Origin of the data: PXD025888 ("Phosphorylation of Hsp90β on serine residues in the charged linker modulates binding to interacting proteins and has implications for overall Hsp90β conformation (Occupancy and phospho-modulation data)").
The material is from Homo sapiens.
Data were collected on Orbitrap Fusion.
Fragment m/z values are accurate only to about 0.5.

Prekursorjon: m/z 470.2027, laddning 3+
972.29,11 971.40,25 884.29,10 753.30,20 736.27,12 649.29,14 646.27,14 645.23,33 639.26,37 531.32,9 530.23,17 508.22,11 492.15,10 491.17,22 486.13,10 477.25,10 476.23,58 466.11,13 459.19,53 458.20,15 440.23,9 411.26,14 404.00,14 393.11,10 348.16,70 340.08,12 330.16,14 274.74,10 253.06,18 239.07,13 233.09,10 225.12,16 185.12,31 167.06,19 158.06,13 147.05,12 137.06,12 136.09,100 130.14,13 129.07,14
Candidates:
#1 NADHSMNYQYR[Label:13C(6)15N(4)], 99%
Mods: a heavy SILAC label on R11; Chemical formula: C52[13C]6H83N15[15N]4O20S; Theoretical neutral mass: 1407.5865 Da; Precursor mass error: -0.2 ppm; Cleavages seen: 7 of 10; From protein: Interleukin enhancer-binding factor 3 (ILF3, Q12906); Position in protein: 884-894; Protein's organism: Homo sapiens; Precursor neutral mass: 1407.586 Da; Residues the ladder does not order: N1-H4
What each peak is: imm. Y 136.09; y2 348.16; y3 476.23; y3-NH3 459.19; y4 639.26; y1 185.12; y7 971.40; y5 753.30; y1-H2O 167.06; y3-H2O or b8-H2O++ 458.20; y2-H2O 330.16; a2 158.06; y5-NH3 736.27; y7 iso1 972.29; y6 884.29; y7++ 486.13; y3 iso1 477.25